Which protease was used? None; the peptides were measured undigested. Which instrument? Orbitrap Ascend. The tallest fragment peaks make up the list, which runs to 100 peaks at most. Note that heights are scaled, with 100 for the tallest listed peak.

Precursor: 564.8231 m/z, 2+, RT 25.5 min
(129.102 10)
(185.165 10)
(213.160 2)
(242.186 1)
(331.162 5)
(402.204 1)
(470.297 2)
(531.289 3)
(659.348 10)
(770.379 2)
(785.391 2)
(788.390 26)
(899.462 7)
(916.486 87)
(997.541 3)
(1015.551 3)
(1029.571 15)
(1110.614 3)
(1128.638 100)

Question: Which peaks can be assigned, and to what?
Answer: [(185.165, "a2"), (213.160, "b2"), (242.186, "int. IK"), (470.297, "b4"), (531.289, "y4"), (659.348, "y5"), (770.379, "y6-H2O"), (788.390, "y6"), (899.462, "y7-NH3"), (916.486, "y7"), (997.541, "b8"), (1029.571, "y8"), (1128.638, "precursor")]

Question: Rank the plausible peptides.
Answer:
* VIKEQNREL | almost certain

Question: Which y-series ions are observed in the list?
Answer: y4, y5, y6, y7 and y8.

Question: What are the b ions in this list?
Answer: b2, b4 and b8.

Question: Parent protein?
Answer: Charged multivesicular body protein 2b (CHMP2B, Q9UQN3), residues 13 to 21.

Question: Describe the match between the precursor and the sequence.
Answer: Error in ppm: +1.6 (calculated m/z 564.8222).